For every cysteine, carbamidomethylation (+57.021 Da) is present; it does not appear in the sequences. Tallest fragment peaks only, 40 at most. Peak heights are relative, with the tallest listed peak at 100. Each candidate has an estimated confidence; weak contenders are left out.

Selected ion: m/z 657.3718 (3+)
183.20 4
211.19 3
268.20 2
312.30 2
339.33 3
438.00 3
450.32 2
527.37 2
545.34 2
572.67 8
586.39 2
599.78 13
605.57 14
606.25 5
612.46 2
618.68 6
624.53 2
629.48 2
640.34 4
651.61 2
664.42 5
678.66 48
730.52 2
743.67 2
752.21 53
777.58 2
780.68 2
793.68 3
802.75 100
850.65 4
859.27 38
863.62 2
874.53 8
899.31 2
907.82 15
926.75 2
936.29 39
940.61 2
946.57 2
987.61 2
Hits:
1. VGPLTFPDRIPIGWFVR (prob. 99%)
Formula: C96H144N24O21
Bond coverage: 11 of 16
Precursor neutral mass: 1969.094 Da
Annotated peaks: 802.75 y_13++, 752.21 y_12++, 678.66 y_11++, 936.29 y_16++, 859.27 y_14++, 907.82 y_15++, 605.57 y_15+++, 599.78 y_15-H2O+++ or y_15-NH3+++, 572.67 y_9++, 874.53 y_7, 664.42 y_5, 793.68 y_13-H2O++, 339.33 a_4, 438.00 y_7++, 211.19 y_3++, 450.32 b_5-H2O, 987.61 y_8

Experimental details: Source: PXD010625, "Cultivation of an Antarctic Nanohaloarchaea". Recorded for this sample: run type: fraction series; organism: Candidatus Nanohaloarchaeum antarcticus with Halorubrum lacusprofundi (enrichment co-culture); material: cells (whole cell protein extract); extract: SDS-PAGE gel slice, in-gel trypsin digest; fraction: gel slice 52-95 kDa. The digest was prepared with trypsin. These spectra were measured on Orbitrap Fusion Lumos. Fragment m/z values are accurate only to about 0.5.